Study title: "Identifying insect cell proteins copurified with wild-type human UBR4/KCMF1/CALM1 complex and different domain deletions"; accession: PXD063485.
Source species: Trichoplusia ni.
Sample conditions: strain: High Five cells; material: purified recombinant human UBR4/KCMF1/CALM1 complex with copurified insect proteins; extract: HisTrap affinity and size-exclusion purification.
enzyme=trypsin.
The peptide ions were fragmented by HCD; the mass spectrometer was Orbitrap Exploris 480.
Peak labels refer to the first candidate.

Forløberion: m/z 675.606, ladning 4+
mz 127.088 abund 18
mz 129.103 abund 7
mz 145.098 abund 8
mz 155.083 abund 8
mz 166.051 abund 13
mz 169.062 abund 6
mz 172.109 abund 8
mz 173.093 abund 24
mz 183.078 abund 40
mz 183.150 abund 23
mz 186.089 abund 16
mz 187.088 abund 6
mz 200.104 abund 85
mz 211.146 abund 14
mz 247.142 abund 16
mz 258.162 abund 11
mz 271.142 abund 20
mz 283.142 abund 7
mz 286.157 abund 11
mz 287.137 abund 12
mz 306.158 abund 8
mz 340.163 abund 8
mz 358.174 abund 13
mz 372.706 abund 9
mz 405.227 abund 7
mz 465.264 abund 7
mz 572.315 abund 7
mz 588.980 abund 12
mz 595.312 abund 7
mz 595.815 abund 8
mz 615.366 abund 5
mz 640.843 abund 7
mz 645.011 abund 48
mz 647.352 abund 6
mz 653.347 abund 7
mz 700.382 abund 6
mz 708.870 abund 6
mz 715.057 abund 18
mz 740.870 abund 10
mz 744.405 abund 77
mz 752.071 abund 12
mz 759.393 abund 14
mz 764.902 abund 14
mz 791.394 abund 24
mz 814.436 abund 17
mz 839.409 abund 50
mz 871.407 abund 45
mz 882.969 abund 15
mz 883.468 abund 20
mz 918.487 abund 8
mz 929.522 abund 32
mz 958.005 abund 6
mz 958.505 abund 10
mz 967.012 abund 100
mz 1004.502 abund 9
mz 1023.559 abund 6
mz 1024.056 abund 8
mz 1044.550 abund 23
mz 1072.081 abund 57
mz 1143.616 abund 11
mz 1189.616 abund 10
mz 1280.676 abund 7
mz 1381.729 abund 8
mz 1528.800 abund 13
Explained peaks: [(647.35, "y6+"), (744.41, "y7+"), (372.71, "y7++"), (929.52, "y9+"), (465.26, "y9++"), (1044.55, "y10+"), (1143.62, "y11+"), (572.32, "y11++"), (1280.68, "y12+"), (640.84, "y12++"), (1381.73, "y13+"), (1528.80, "y14+"), (764.90, "y14++"), (814.44, "y15++"), (882.97, "y16++"), (588.98, "y16+++"), (918.49, "y17++"), (967.01, "y18++"), (645.01, "y18+++"), (1023.56, "y19++"), (1072.08, "y20++"), (715.06, "y20+++"), (200.10, "b2+"), (271.14, "b3+"), (958.01, "y18-H2O++"), (958.51, "y18-NH3++"), (183.08, "b2-NH3+"), (172.11, "a2+"), (145.10, "int AT-CO"), (155.08, "int AT-H2O"), (173.09, "int AT"), (183.15, "int PL-CO"), (186.09, "int GQ"), (211.15, "int PL"), (283.14, "int GQP"), (287.14, "int TGQ"), (306.16, "int PAH"), (358.17, "int QATG"), (405.23, "int PAHV"), (615.37, "int PLPAHV"), (653.35, "int PAHVFT"), (883.47, "y16++ M+1"), (1024.06, "y19++ M+1")]
Putative peptide: AQATGQPLPAHVFTHVN[Deamidated]GKPTNISGR
P(correct): 99%
Other possibilities: none
Modifications: deamidation on N17; Elemental formula: C118H187N37O36; Monoisotopic mass: 2698.3939 Da; Matched intensity: 74%; Cleavages seen: 16 of 25; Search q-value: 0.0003; From protein: Metastasis-associated protein MTA3 (LOC113504993, A0A7E5WRR6); Protein's organism: Trichoplusia ni; Measured neutral mass: 2698.395 Da